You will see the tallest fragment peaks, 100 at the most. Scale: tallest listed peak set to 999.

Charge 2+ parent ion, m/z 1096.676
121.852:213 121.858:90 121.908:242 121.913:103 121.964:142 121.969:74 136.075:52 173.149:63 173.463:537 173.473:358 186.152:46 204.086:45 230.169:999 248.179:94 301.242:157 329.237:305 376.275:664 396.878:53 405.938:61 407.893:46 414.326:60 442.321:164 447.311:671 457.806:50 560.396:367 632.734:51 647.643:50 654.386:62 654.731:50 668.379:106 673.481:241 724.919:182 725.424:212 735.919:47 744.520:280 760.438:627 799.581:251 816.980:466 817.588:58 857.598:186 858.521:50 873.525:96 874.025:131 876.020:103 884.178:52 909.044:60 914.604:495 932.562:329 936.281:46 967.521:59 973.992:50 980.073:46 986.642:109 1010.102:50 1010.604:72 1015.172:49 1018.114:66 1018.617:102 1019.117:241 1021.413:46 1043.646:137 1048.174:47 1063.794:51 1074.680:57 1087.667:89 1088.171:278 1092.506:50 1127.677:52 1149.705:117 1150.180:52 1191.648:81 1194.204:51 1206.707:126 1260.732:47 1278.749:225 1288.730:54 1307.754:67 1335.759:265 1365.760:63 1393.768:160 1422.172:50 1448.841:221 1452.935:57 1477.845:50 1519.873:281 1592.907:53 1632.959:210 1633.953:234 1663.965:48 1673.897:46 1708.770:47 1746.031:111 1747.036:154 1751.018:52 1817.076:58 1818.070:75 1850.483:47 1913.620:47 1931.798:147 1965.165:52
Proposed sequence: [TMT6plex]-VIK[TMT6plex]DEYELALIAK[TMT6plex] (0.99)
PTMs: a TMT 6/10/11-plex tag on the N-terminus, a TMT 6/10/11-plex tag on K3 and a TMT 6/10/11-plex tag on K13
Elemental formula: C94[13C]12H177N18[15N]3O27
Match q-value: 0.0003
Protein match: Xaa-Pro aminopeptidase (CTHT_0021370, G0S3I4)
Order not fixed by the main ion series: none
Identified fragments: 136.075 = Y immonium; 230.169 = whole tag; 301.242 = a1; 329.237 = b1; 376.275 = y1; 414.326 = a2; 442.321 = b2; 447.311 = y2; 560.396 = y3; 668.379 = b7²⁺; 673.481 = y4; 724.919 = b8²⁺; 725.424 = b8²⁺ isotope; 744.520 = y5; 760.438 = b9²⁺; 799.581 = b3; 816.980 = b10²⁺; 857.598 = y6; 873.525 = b11²⁺; 874.025 = b11²⁺ isotope; 876.020 = y11²⁺; 909.044 = b12²⁺; 914.604 = b4; 932.562 = y12²⁺; 986.642 = y7; 1043.646 = b5; 1087.667 = parent-H2O²⁺; 1088.171 = parent-NH3²⁺; 1149.705 = y8; 1206.707 = b6; 1260.732 = y9-H2O; 1278.749 = y9; 1307.754 = a7; 1335.759 = b7; 1393.768 = y10; 1448.841 = b8; 1519.873 = b9; 1632.959 = b10; 1633.953 = b10 isotope; 1746.031 = b11; 1747.036 = b11 isotope; 1751.018 = y11; 1817.076 = b12; 1818.070 = b12 isotope

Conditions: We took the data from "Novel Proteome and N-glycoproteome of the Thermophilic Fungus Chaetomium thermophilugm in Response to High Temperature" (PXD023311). The biological source of the sample is Thermochaetoides thermophila. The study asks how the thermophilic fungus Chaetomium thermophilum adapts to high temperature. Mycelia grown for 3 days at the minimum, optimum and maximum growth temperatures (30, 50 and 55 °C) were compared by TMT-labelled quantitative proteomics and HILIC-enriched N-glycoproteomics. Experimental condition: strain: CGMCC 3.17990; material: mycelium; medium: CCM medium; time: 3 days growth; temperature: 30, 50 and 55 °C mixed in one TMT set; fraction: 7. Protease used: trypsin. The fragmentation method was HCD, and the measurements were made on Q Exactive Plus.